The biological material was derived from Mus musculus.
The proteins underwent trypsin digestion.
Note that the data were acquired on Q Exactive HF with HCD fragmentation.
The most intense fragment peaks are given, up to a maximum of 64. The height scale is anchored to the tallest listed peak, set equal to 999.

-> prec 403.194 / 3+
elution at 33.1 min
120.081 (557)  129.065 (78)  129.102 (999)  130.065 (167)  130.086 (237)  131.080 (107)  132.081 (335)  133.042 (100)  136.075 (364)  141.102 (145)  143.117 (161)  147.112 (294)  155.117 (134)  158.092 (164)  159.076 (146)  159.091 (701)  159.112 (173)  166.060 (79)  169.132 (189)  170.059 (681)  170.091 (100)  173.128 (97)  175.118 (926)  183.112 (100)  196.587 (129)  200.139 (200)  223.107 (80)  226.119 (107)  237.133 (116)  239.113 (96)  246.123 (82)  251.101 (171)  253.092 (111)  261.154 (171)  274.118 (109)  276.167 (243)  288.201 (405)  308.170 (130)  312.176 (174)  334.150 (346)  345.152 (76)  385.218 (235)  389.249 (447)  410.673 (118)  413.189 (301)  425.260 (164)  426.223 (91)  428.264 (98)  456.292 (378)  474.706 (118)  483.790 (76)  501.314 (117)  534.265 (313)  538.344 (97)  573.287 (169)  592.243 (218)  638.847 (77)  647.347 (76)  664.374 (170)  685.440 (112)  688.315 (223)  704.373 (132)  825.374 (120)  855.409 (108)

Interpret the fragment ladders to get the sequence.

The precursor m/z of 403.194 at charge 3+ translates to a neutral mass of 1206.560 Da.

The y ions, taken from the C-terminus, build up from water plus a proton (19.018):
y1 175.118: +156.100 = R
y2 312.176: +137.058 = H
y3 426.223: +114.047 = N
y4 573.287: +147.064 = F
y5 688.315: +115.028 = D
y6 825.374: +137.059 = H
Mass difference, last y ion to MH+: 382.19 = a gap, not read here

These singly charged ions give only part of the sequence: <382.19>HDFNHR.

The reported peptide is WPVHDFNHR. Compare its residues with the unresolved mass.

382.19: WPV, 382.200 by calculation
Peptide mass: 1206.568 Da (calculated).

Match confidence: near certain
Explained peaks:
* 120.08 = imm F
* 158.09 = y1-NH3
* 159.09 = imm W
* 175.12 = y1
* 312.18 = y2
* 413.19 = y6^2
* 426.22 = y3
* 573.29 = y4
* 688.32 = y5
* 825.37 = y6